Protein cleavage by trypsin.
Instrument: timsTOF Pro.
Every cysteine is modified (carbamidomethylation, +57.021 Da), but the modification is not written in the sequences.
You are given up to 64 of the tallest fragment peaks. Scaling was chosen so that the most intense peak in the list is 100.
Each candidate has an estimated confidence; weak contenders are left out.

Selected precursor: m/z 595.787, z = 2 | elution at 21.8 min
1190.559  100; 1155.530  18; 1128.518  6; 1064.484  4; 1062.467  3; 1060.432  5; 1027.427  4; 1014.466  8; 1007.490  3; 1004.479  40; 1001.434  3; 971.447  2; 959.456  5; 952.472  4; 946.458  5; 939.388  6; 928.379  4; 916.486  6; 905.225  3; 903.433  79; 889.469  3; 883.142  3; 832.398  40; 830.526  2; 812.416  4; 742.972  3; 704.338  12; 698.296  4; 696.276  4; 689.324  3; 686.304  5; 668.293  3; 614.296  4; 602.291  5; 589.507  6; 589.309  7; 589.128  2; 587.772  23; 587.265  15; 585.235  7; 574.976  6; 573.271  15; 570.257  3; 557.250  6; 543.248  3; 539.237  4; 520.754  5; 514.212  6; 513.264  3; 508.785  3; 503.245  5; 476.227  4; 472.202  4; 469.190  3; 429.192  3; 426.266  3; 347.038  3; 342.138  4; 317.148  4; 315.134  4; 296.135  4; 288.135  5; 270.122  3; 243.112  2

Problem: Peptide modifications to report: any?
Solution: No, there is none to report.

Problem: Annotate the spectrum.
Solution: 476.227: y4 | 589.309: y5 +L | 704.338: y6 +D | 832.398: y7 +Q | 903.433: y8 +A | 1004.479: y9 +T | 288.135: b2 +WT | 270.122: b2-H2O | 698.296: b6-NH3 | 1027.427: b9-NH3 | 587.265: parent-NH3^2 | 1190.559: parent

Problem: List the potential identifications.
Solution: WTAQDLEEAK (99%)

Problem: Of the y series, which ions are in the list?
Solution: y4, y5, y6, y7, y8 and y9.

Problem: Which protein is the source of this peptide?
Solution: Presequence protease, mitochondrial (PDIGIT_LOCUS15026, A0A9W4XX29), residues 926 to 935.

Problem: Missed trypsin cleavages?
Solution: None.

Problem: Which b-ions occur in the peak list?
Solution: b2.